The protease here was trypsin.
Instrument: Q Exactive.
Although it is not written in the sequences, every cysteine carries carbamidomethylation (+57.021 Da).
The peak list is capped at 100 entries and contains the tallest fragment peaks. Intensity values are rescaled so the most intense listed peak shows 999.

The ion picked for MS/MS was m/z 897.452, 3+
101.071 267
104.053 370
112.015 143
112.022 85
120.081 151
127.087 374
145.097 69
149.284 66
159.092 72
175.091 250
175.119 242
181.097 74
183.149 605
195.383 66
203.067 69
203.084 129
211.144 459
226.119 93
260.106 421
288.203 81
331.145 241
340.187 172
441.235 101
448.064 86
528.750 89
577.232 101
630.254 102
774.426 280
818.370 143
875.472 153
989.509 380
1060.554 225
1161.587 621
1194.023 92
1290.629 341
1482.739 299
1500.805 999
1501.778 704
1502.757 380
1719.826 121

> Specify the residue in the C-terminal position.
The residue is arginine (R).

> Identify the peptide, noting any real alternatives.
AMSDATAVAMQIPLETANTCLNVLR (confidence 0.99)

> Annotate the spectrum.
imm(Q) = 101.071 | imm(M) = 104.053 | a2 = 175.091 | y1 = 175.119 | internal-IP-CO = 183.149 | internal-SD = 203.067 | b2 = 203.084 | internal-IP = 211.144 | internal-MQ = 260.106 | y2 = 288.203 | internal-AMQ = 331.145 | internal-PLE = 340.187 | internal-PLET = 441.235 | b6 = 577.232 | b7-H2O = 630.254 | y6 = 774.426 | b9 = 818.370 | y7 = 875.472 | y8 = 989.509 | y9 = 1060.554 | y10 = 1161.587 | y11 = 1290.629 | y13 = 1500.805

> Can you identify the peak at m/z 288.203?
m/z 288.203: y2, the last 2 residues (LR), charge 1+.

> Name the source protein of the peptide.
Formiminotransferase-cyclodeaminase (TPE_0399, S5ZS57, Treponema pedis), residues 111 to 135.

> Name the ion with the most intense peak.
m/z 1500.805: y13, the last 13 residues (PLETANTCLNVLR), charge 1+.